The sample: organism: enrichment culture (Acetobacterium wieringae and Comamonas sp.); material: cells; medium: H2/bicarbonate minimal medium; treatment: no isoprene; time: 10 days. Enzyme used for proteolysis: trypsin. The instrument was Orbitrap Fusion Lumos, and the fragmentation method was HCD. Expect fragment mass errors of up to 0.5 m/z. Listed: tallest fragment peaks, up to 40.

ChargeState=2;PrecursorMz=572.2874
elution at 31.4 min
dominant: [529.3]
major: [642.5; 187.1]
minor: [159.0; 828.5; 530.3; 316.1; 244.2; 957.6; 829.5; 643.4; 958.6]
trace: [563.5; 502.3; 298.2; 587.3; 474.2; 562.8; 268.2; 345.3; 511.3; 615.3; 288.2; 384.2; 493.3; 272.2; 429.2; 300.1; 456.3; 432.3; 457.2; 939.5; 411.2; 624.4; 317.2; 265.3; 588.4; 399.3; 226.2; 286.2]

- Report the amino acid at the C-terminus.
  Lysine (K)

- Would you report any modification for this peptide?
  No, there is none to report.

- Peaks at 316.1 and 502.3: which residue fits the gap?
  A residue mass of 186.1, that of tryptophan (W), matches the observed gap of 186.2.

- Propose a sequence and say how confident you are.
  * GEEWLPSTPK (0.99)

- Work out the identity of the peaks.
  b2 187.1, y2-H2O 226.2, y2 244.2, y5++ 265.3, a3 288.2, b3-H2O 298.2, b3 316.1, y3 345.3, y4 432.3, a4 474.2, b4 502.3, y5-H2O 511.3, y5 529.3, y5 M+1 530.3, prec-H2O++ 563.5, a5 587.3, b5 615.3, y6-H2O 624.4, y6 642.5, y6 M+1 643.4, y7 828.5, y7 M+1 829.5, y8-H2O 939.5, y8 957.6, y8 M+1 958.6

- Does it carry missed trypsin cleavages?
  No.

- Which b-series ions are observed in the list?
  b2, b3, b4 and b5.